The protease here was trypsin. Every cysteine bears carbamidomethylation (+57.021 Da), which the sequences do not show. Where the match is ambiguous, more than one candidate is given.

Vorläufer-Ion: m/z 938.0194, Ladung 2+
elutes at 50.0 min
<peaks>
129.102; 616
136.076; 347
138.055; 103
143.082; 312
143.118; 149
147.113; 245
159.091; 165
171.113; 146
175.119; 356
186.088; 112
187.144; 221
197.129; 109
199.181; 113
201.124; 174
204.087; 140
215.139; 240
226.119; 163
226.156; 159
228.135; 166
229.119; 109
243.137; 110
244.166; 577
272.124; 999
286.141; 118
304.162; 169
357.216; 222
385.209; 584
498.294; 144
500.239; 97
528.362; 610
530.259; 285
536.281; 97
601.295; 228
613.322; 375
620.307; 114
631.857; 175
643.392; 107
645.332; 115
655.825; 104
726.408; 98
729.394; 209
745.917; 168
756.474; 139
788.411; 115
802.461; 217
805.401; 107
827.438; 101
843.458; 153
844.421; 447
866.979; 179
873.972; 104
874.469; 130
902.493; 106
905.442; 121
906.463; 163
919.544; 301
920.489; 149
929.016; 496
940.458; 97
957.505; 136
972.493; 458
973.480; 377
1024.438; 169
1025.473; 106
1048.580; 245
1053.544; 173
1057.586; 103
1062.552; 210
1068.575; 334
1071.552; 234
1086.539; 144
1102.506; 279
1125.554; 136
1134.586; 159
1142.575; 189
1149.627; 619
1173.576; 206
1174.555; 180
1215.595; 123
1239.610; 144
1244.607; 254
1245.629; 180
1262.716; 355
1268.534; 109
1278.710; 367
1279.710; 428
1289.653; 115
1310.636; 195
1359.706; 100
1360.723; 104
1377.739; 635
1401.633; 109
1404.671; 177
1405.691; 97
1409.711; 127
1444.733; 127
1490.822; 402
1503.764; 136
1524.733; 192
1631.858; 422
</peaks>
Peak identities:
  147.113 y1 +K
  244.166 y2 +P
  528.362 y4 +RK
  643.392 y5 +D
  756.474 y6 +L
  919.544 y7 +Y
  1048.580 y8 +E
  1149.627 y9 +T
  1262.716 y10 +L
  631.857 y10 2+
  1377.739 y11 +D
  1490.822 y12 +L
  745.917 y12 2+
  802.461 y13 2+ +I
  866.979 y14 2+ +E
  902.493 y15 2+ +A
  143.082 b2 +AA
  272.124 b3 +E
  385.209 b4 +I
  498.294 b5 +L
  613.322 b6 +D
  726.408 b7 +L
  1503.764 b13
  1631.858 b14 +K
  129.102 y1-H2O
  226.156 y2-H2O
  1360.723 y11-NH3
  357.216 a4
  929.016 prec-H2O 2+
  187.144 LT-CO internal
  197.129 LT-H2O internal
  201.124 LD-CO internal
  215.139 LT internal
  229.119 LD internal
  136.076 immonium Y
Interpretation: AAEILDLTEYLDRKPK (very high, 99%)
Molecular formula: C84H139N21O27
Precursor mass error: +5.0 ppm
Share of listed intensity explained: 49%
Bond coverage: 15 of 15
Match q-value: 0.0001
Order not fixed by the main ion series: none